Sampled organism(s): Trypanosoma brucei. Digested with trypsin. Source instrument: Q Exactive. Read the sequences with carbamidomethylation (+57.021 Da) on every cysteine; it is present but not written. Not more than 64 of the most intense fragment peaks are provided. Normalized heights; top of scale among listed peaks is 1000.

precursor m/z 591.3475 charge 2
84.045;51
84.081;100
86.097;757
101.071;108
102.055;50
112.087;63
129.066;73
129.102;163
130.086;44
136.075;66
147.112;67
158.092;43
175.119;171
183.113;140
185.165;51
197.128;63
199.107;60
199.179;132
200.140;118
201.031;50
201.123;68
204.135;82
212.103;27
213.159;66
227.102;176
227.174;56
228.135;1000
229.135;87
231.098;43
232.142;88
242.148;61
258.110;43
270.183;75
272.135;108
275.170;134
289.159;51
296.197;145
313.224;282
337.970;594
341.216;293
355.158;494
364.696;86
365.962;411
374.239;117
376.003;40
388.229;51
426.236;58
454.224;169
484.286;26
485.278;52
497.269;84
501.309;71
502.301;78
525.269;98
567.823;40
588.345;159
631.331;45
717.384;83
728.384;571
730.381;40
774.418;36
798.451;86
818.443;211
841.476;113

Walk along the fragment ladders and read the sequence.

Taking the precursor at m/z 591.3475 with its charge of 2+, we get a neutral mass of 1180.680 Da.

For the y series, read from the C-terminus and start from water plus a proton (19.018):
y1 147.112: +128.094 = K
y2 204.135: +57.023 = G
y3 275.170: +71.035 = A
y4 374.239: +99.069 = V
y5 502.301: +128.062 = Q
y6 631.331: +129.030 = E
y7 728.384: +97.053 = P
y8 841.476: +113.092 = L/I
Subtracting the last y ion from MH+: 340.21 = an unassigned stretch

Start at 1.007 (a proton) and follow the b series from the N-terminus:
b 129.066: +128.059 = maybe Q, or A + G; order not shown
b 228.135: +99.069 = V
b 341.216: +113.081 = L/I

Together the steps give <gap 128.059>VLLPEQVAGK, with each open stretch written as its mass. L stands for leucine or isoleucine, which have the same mass.

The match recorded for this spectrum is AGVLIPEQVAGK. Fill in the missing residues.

128.059: AG, 128.059 by calculation
Total: 1180.682 Da calculated, 1180.680 Da from the precursor.

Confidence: 0.99
Fragment ions:
Imm-E-H2O	84.045
Imm-K-NH3	84.081
Imm-L/I	86.097
a2	101.071
Imm-E	102.055
b2	129.066
y1-H2O	129.102
y1-NH3	130.086
y1	147.112
int. VL-CO	185.165
int. PE-CO	199.107
int. LI-CO	199.179
a3	200.140
y2	204.135
int. VL	213.159
int. PE	227.102
int. LI	227.174
b3	228.135
int. EQ	258.110
int. GVL	270.183
y3	275.170
a4	313.224
b4	341.216
int. PEQ	355.158
y7 2+	364.696
y4	374.239
int. PEQV	454.224
y5-NH3	485.278
y5	502.301
int. PEQVA	525.269
y6	631.331
y7	728.384
y8	841.476